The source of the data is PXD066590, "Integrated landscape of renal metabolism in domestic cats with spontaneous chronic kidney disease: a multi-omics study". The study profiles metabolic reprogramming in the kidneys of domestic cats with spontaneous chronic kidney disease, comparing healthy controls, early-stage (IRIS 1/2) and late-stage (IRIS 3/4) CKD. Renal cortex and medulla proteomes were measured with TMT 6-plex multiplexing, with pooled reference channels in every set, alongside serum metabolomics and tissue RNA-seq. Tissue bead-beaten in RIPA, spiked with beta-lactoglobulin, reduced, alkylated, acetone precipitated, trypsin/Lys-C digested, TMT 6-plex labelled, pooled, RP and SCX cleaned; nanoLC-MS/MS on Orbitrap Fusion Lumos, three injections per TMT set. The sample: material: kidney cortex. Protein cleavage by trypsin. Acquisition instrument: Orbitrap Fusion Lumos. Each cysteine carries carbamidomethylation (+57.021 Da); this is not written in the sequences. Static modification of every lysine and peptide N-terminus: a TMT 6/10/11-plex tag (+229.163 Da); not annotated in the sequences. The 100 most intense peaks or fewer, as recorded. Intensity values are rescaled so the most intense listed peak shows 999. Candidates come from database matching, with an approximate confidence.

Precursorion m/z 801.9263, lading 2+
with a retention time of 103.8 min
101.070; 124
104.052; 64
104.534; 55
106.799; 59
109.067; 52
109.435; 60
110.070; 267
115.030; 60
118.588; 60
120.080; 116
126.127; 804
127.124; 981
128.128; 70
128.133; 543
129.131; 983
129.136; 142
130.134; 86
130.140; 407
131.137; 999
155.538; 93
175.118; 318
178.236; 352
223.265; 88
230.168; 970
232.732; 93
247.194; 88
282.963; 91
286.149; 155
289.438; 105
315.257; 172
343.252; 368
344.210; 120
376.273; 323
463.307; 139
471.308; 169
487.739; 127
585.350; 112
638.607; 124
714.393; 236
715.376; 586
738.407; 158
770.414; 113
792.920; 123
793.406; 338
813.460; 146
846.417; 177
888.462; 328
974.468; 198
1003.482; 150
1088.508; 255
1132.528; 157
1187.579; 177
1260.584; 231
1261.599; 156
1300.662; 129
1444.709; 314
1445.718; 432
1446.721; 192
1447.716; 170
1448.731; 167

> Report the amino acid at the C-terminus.
Arginine, written R.

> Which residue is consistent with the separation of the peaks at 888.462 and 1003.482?
A gap of 115.020 fits aspartate (D), residue mass 115.027.

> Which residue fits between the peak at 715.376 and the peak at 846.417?
The gap amounts to 131.041; the matching residue is methionine (M) at residue mass 131.040.

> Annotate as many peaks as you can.
reporter ion (131.137), reporter ion (129.131), reporter ion (127.124), whole tag (230.168), reporter ion (126.127), b4 (715.376), reporter ion (128.133), reporter ion (130.140), b1 (343.252), precursor-NH3(2+) (793.406), y7 (888.462), y1 (175.118), b7 (1088.508), y10 (1260.584), b6 (974.468), b5 (846.417), b8 (1187.579), a1 (315.257), b2 (471.308), y9 (1132.528), y2-NH3 (286.149), y8 (1003.482), reporter ion (129.136), b9 (1300.662), Q immonium (101.070), precursor-H2O(2+) (792.920), reporter ion (130.134), reporter ion (128.128), M immonium (104.052)

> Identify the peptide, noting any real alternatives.
LQEDMQNVLQR
Probability correct: 99%

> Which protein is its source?
Acyl-CoA-binding domain-containing protein 5 (ACBD5, A0ABI7YUG8), residues 460 to 470.